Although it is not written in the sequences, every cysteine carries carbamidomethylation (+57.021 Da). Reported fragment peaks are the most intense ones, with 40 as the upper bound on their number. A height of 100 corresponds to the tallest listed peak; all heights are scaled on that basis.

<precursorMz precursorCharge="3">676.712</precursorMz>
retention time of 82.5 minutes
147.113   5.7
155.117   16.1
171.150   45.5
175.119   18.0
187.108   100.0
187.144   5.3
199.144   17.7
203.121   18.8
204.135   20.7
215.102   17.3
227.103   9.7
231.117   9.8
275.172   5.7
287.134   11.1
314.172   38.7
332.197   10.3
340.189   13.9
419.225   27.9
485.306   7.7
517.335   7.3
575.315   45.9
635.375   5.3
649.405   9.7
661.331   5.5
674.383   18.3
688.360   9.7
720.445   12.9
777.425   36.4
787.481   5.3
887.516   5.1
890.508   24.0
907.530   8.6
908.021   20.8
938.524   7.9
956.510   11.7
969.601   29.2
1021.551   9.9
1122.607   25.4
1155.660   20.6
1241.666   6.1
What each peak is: 187.108 (a2) | 575.315 (y7) | 419.225 (y5) | 204.135 (y2) | 674.383 (y8) | 215.102 (b2) | 956.510 (b10) | 332.197 (y4) | 907.530 (y20++) | 1241.666 (b13) | 275.172 (y3) | 147.113 (y1)
Hits:
* DVGGAFRPGVLTALVGVSGAGK [90%]
Mods: none
Chemical formula: C90H150N26O27
Monoisotopic mass: 2027.1164 Da
Share of listed intensity explained: 38%
Backbone bonds with an ion: 10 of 21
Source protein: ABC transporter G family member 34 (ABCG34, Q7PC87)
Protein positions: 882-903
Species: Arabidopsis thaliana
Observed mass: 2027.114 Da
Probably mixed in: VVDAPEILTVLGK/2 at m/z 677.40, with 199.144 (b2) | 314.172 (b3) | 517.335 (y5) | 938.524 (b9) | 969.601 (y9) | 1155.660 (y11)

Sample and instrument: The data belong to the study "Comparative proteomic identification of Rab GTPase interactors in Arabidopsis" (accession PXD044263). The analysed material came from Arabidopsis thaliana. Experimental condition: strain: Col-0; material: roots; treatment: naphthyl acetic acid; dose: 5 µM; time: 3 days after treatment (17 days growth); medium: 0.3x Murashige and Skoog, 1% sucrose, liquid; extract: anti-GFP co-immunoprecipitation of crosslinked microsomes. Proteolytic enzyme: trypsin. The measurements were made on Q Exactive.